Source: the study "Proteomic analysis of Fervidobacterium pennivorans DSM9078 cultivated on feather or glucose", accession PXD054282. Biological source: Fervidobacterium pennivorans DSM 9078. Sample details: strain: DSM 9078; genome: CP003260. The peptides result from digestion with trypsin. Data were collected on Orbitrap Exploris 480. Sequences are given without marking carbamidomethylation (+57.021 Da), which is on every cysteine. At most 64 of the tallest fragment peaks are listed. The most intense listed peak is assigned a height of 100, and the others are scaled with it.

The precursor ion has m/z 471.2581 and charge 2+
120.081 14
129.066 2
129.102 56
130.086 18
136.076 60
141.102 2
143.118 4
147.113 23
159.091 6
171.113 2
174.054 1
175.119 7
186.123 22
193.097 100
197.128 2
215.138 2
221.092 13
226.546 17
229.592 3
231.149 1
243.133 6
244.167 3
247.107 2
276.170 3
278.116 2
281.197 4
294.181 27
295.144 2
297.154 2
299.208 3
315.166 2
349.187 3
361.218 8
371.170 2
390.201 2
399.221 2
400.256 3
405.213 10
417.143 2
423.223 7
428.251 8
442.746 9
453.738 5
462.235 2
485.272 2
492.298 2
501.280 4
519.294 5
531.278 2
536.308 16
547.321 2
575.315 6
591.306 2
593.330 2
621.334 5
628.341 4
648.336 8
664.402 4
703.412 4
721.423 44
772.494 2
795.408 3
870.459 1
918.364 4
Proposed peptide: GYGKIEFK
Confidence in the match: 0.99
Mods: none
Molecular formula: C45H68N10O12
Precursor error: -0.2 ppm
Explained intensity: 82%
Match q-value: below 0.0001
Protein match: CRISPR system Cms endoribonuclease Csm3 (Ferpe_1552, H9UDM6)
Location: 199-206
Species: Fervidobacterium pennivorans
Precursor neutral mass: 940.502 Da
Stretches of unproven order: none
Ion assignments:
imm F: 120.081
y1-H2O: 129.102
y1-NH3: 130.086
imm Y: 136.076
y1: 147.113
GK internal: 186.123
a2: 193.097
IE-CO internal: 215.138
b2: 221.092
IE internal: 243.133
y2-H2O: 276.170
b3: 278.116
y2: 294.181
GKI internal: 299.208
YGK internal: 349.187
y6++: 361.218
IEF internal: 390.201
y3-H2O: 405.213
y3: 423.223
GKIE internal: 428.251
y7++: 442.746
b5-H2O: 501.280
b5: 519.294
y4: 536.308
b6: 648.336
y5: 664.402
y6-H2O: 703.412
y6: 721.423
b7: 795.408